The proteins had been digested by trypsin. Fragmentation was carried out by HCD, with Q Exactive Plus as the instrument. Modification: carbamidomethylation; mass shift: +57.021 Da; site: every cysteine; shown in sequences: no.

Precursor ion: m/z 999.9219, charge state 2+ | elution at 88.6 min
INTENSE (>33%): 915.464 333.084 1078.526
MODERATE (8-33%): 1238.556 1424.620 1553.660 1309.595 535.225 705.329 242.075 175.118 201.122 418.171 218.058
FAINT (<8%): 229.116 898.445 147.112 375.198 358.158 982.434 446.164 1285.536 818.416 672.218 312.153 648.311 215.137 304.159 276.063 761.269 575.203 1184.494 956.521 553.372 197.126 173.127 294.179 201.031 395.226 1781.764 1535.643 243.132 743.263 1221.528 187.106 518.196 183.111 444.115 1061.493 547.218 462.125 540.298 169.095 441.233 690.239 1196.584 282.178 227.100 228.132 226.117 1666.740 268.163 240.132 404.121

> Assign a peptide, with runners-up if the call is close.
1) GCN[Deamidated]IEN[Deamidated]ACYPLGICAER (confidence 99%)

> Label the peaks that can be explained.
[(175.118, "y1"), (201.122, "internal N[Deamidated]I-CO"), (215.137, "internal IE-CO"), (218.058, "b2"), (229.116, "internal N[Deamidated]I"), (243.132, "internal IE"), (268.163, "internal PLG"), (276.063, "internal CN[Deamidated]"), (304.159, "y2"), (333.084, "b3"), (358.158, "internal N[Deamidated]IE"), (375.198, "y3"), (418.171, "a4"), (446.164, "b4"), (518.196, "y4-NH3"), (535.225, "y4"), (575.203, "b5"), (648.311, "y5"), (672.218, "b6-H2O"), (690.239, "b6"), (705.329, "y6"), (743.263, "b7-H2O"), (761.269, "b7"), (818.416, "y7"), (898.445, "y8-NH3"), (915.464, "y8"), (1061.493, "y9-NH3"), (1078.526, "y9"), (1221.528, "y10-NH3"), (1238.556, "y10"), (1309.595, "y11"), (1424.620, "y12"), (1535.643, "y13-H2O"), (1553.660, "y13"), (1666.740, "y14"), (1781.764, "y15")]

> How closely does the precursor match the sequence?
Error in ppm: +0.6 (calculated m/z 999.9213).

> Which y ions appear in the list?
y1, y2, y3, y4, y5, y6, y7, y8, y9, y10, y11, y12, y13, y14 and y15.